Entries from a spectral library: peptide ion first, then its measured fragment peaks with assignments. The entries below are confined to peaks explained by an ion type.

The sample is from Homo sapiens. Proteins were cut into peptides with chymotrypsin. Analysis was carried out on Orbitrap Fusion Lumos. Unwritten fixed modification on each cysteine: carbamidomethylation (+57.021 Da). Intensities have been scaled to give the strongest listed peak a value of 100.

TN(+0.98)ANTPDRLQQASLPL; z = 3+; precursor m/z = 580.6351
```
(229.1552,100) y2
(690.8342,13) b13-H2O++
(1112.5280,9) b10
(217.0814,7) b2
(620.8005,7) b11++
(288.1216,6) b3
(485.2033,6) b5-H2O
(656.3259,6) b12++
(101.0707,5) Q immonium
(612.2969,5) b11-NH3++
(211.1443,4) y2-H2O
(132.1018,4) y1
(556.7750,4) b10++
(611.8002,4) b11-H2O++
(647.8141,4) b12-NH3++
(486.1876,4) b5-NH3
(503.2085,3) b5
(738.3946,3) internal PDRLQQ
(402.1633,3) b4
(547.7628,3) b10-H2O++
```
Match confidence: 85%
Alternatives: TNAN(+0.98)TPDRLQQASLPL 15%